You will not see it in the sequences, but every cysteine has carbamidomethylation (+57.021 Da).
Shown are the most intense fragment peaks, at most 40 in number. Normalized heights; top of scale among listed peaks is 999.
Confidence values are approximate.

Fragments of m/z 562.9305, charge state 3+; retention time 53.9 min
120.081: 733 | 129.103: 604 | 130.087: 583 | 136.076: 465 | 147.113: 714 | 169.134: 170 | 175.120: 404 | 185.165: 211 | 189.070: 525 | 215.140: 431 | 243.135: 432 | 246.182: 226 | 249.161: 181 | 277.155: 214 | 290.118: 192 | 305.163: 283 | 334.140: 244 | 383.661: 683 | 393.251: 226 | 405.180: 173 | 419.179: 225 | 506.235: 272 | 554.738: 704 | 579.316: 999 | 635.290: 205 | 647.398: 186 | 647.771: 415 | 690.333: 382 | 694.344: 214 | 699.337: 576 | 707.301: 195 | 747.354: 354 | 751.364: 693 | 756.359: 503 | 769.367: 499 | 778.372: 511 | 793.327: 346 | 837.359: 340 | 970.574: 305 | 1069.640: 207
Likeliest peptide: MGTPVLEAVGDGEFVK, carrying a calcium ion in place of two protons (+37.947 Da) at an undetermined site, probability 0.90
Protein: Phosphoenolpyruvate carboxykinase, cytosolic [GTP] (PCK1, P35558); Position in protein: 176-191; Neutral mass: 1685.770 Da
Fragment assignments: y5 579.32; imm(F) 120.08; y1 147.11; y7 751.36; y1-H2O 129.10; y1-NH3 130.09; y13++ 699.34; b2 189.07; y15++ 778.37; y15-H2O++ 769.37; y13-H2O++ 690.33; b8 837.36; int GEF 334.14; y2 246.18; y3 393.25; y6 694.34; b3 290.12

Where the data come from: Species: Homo sapiens. Enzyme: trypsin. Fragmentation by HCD; spectra measured on Q Exactive.